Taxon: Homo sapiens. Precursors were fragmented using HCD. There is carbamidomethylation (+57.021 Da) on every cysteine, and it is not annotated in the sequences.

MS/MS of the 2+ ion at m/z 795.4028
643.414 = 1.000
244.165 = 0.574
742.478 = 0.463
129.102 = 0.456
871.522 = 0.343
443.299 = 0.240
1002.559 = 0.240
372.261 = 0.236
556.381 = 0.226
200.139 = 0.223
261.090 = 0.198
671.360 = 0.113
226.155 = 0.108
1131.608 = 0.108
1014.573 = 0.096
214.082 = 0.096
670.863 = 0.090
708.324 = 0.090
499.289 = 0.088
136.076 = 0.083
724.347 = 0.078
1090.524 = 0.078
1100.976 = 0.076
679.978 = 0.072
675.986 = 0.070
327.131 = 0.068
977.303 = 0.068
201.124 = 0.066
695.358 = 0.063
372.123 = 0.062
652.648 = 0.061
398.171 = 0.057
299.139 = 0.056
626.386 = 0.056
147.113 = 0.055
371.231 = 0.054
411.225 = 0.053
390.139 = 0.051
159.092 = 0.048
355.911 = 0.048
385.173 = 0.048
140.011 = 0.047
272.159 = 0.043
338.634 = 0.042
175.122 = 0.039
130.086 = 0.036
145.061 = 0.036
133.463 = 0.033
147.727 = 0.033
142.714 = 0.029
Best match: NSGAEEMEVSLAKPK [probable]
Mods: none
Formula: C66H112N18O25S
Theoretical neutral mass: 1588.7767 Da
Precursor error: +9.0 ppm
Bonds covered: 10 of 14
From protein: RAC-alpha serine/threonine-protein kinase (AKT1, P31749)
Residues: 128-142
Organism: Homo sapiens
Neutral mass: 1588.791 Da
Stretches of unproven order: N1-E5
Ions assigned: {"147.113": "y1", "244.165": "y2", "372.261": "y3", "443.299": "y4", "556.381": "y5", "643.414": "y6", "742.478": "y7", "871.522": "y8", "1002.559": "y9", "1131.608": "y10", "129.102": "y1-H2O", "130.086": "y1-NH3", "226.155": "y2-H2O", "626.386": "y6-NH3", "145.061": "internal-SG", "200.139": "internal-AK", "201.124": "internal-SL", "261.090": "internal-EM", "272.159": "internal-SLA", "371.231": "internal-VSLA"}